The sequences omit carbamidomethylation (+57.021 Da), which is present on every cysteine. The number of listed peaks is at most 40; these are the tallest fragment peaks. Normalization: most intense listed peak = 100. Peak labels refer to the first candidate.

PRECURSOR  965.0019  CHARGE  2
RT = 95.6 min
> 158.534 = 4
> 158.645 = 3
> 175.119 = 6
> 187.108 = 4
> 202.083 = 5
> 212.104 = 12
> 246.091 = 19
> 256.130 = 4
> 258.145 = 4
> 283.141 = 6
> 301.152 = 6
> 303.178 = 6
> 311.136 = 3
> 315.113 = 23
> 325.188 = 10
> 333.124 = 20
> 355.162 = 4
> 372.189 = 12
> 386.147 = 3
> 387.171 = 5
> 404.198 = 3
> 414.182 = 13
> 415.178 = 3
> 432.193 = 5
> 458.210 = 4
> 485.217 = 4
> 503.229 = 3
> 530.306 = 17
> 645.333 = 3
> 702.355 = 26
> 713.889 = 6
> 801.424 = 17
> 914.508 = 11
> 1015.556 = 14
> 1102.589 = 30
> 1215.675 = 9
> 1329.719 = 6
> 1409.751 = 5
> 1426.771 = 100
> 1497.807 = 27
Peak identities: 175.119 = y1 | 303.178 = y3 | 530.306 = y5 | 645.333 = y6 | 702.355 = y7 | 801.424 = y8 | 914.508 = y9 | 1015.556 = y10 | 1102.589 = y11 | 1215.675 = y12 | 1329.719 = y13 | 1426.771 = y14 | 713.889 = y14++ | 1497.807 = y15 | 246.091 = b2 | 333.124 = b3 | 432.193 = b4 | 503.229 = b5 | 1409.751 = y14-NH3 | 315.113 = b3-H2O | 414.182 = b4-H2O | 485.217 = b5-H2O | 404.198 = a4 | 187.108 = SV internal | 202.083 = NS internal | 212.104 = PN internal | 258.145 = SVA internal | 283.141 = APN internal | 301.152 = NSV internal | 325.188 = PNL internal | 372.189 = NSVA internal
Rank 1: MNSVAPNLSTLVGDQVGAR - near certain, 99%
Molecular formula: C80H137N25O28S
Calculated monoisotopic mass: 1927.9786 Da
Matched intensity: 93%
Bond coverage: 15 of 18
Protein match: Nucleolar protein 56 (A0A8R2R4M6)
Residues the ladder does not order: M1-N2, Q15-V16, G17-A18

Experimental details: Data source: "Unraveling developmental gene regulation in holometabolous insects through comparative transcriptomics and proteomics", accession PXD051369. Taxonomy: Bombyx mori. The sample: material: whole animal; time: pupa, day 3 post-pupation; stage: pupa. Protein cleavage by trypsin. Fragmentation was carried out by HCD, with Orbitrap Exploris 480 as the instrument.